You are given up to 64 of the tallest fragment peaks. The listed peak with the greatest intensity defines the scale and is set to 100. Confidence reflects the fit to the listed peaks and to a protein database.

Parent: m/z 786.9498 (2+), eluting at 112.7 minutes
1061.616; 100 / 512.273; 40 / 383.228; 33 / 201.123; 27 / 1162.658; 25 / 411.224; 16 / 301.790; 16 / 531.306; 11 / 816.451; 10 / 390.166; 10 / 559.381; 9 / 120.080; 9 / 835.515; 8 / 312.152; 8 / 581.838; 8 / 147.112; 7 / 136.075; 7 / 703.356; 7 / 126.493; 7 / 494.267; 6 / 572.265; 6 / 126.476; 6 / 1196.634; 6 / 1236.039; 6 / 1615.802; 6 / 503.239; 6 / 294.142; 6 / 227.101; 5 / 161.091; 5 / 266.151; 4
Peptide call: (pyro)-QSLVTPEYLSLLVK
Confidence: 90%
Mods: cyclisation to pyroglutamate on the N-terminus; Chemical formula: C74H121N15O22; Theoretical neutral mass: 1571.8811 Da; Bond coverage: 6 of 13; Source protein: tRNA(Phe) 7-[(3-amino-3-carboxypropyl)-4-demethylwyosine(37)-N(4)]-methyltransferase (SMACR_05458, A0A8S8ZI20); Residues: 205-218; Species: Sordaria macrospora; Measured neutral mass: 1571.885 Da
Peak labels:
1061.62,y9
512.27,b5
383.23,a4
201.12,int(SL)
1162.66,y10
411.22,b4
531.31,y9(2+)
390.17,int(PEY)
559.38,y5
835.52,y7
312.15,b3
581.84,y10(2+)
147.11,y1
136.08,Imm-Y
494.27,b5-H2O
1196.63,b11-H2O
294.14,b3-H2O
227.10,int(PE)

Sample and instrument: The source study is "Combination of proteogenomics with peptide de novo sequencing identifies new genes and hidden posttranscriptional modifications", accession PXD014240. The sample was sourced from Sordaria macrospora. Proteolytic enzyme: trypsin.